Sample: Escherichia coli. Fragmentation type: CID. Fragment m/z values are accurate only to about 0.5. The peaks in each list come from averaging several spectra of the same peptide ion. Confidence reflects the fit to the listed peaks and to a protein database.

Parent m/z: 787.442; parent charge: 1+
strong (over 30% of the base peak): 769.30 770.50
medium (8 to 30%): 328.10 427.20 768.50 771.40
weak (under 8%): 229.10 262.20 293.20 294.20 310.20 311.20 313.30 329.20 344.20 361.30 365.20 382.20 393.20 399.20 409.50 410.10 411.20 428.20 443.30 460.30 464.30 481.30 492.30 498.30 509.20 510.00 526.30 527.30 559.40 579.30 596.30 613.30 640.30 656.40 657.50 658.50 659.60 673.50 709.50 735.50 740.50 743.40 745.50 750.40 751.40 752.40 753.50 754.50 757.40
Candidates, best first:
1. NNVVVSR (prob. 99%)
PTMs: none
Chemical formula: C32H58N12O11
Monoisotopic mass: 786.4348 Da
Cleavages seen: 3 of 6
Protein: Small ribosomal subunit protein bS1 (rpsA, P0AG67)
Residues: 164-170
Protein's organism: Escherichia coli
Order not fixed by the main ion series: V5-R7
What each peak is: b3 (328.10); b4 (427.20); b4 isotope (428.20); y5 (559.40); p-H2O (769.30); p-NH3 (770.50)